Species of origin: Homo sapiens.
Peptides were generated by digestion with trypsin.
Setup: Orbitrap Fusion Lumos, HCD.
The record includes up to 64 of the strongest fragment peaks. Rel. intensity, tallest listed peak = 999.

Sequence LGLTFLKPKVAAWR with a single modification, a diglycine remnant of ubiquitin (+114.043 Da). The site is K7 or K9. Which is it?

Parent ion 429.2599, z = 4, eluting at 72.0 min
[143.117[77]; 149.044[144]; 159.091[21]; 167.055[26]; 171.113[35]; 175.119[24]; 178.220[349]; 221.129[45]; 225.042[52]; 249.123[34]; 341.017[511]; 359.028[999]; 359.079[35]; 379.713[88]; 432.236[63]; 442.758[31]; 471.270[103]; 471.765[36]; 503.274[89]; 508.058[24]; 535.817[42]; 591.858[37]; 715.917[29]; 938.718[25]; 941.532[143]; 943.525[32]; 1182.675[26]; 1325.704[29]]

y7 2+ at 471.270 and y7 at 941.532 will fit K9 but will not fit K7. site: K9 | peptide: LGLTFLKPK(+114.04)VAAWR.

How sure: 99%
Explained peaks: 175.12 = y1 +R; 432.24 = y3 +AW; 503.27 = y4 +A; 941.53 = y7 +PK(+114.04)V; 471.27 = y7 2+; 591.86 = y9 2+ +LK; 715.92 = y11 2+ +TF; 171.11 = b2 +LG; 143.12 = a2; 159.09 = imm. W